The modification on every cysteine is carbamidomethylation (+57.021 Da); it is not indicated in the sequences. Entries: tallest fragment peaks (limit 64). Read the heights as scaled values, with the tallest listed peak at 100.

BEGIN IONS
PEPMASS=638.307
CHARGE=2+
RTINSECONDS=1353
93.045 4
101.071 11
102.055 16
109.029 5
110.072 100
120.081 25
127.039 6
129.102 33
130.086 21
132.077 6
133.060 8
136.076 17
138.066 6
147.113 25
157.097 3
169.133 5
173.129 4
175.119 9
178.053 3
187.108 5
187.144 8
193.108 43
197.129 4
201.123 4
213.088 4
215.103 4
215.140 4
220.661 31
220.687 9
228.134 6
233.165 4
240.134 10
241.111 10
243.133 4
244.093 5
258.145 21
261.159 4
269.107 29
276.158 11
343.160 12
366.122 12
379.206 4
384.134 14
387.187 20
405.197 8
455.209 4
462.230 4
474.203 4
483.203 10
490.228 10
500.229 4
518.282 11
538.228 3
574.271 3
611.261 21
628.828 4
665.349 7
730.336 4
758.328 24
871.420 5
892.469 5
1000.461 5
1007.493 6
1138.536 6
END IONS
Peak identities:
* 147.11 = y1 +K
* 276.16 = y2 +E
* 405.20 = y3 +E
* 518.28 = y4 +I
* 665.35 = y5 +F
* 892.47 = y7 +VQ
* 1007.49 = y8 +D
* 1138.54 = y9 +M
* 269.11 = b2 +HM
* 384.13 = b3 +D
* 483.20 = b4 +V
* 611.26 = b5 +Q
* 758.33 = b6 +F
* 871.42 = b7 +I
* 1000.46 = b8 +E
* 129.10 = y1-18
* 130.09 = y1-17
* 258.15 = y2-18
* 387.19 = y3-18
* 366.12 = b3-18
* 241.11 = a2
* 455.21 = a4
* 730.34 = a6
* 187.11 = DV-28 internal
* 215.10 = DV internal
* 215.14 = IE-28 internal
* 228.13 = VQ internal
* 233.17 = FI-28 internal
* 243.13 = IE internal
* 261.16 = FI internal
* 343.16 = DVQ internal
* 474.20 = MDVQ internal
* 490.23 = DVQF internal
* 101.07 = imm(Q)
* 102.06 = imm(E)
* 110.07 = imm(H)
* 120.08 = imm(F)
Match: HMDVQFIEEK (confidence 99%)
Formula: C56H86N14O18S; Intensity explained: 71%; Bonds covered: 9 of 9; Organism: Plasmodium falciparum; Measured neutral mass: 1274.599 Da; Residues the ladder does not order: none

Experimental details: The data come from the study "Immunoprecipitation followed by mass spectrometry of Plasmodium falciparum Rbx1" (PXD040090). Sample: Plasmodium falciparum 3D7. Sample conditions: treatment: Myc-Trap immunoprecipitation; extract: anti-Myc immunoprecipitate eluate. Digestion protease: trypsin. Instrument: Q Exactive HF (fragmentation by HCD).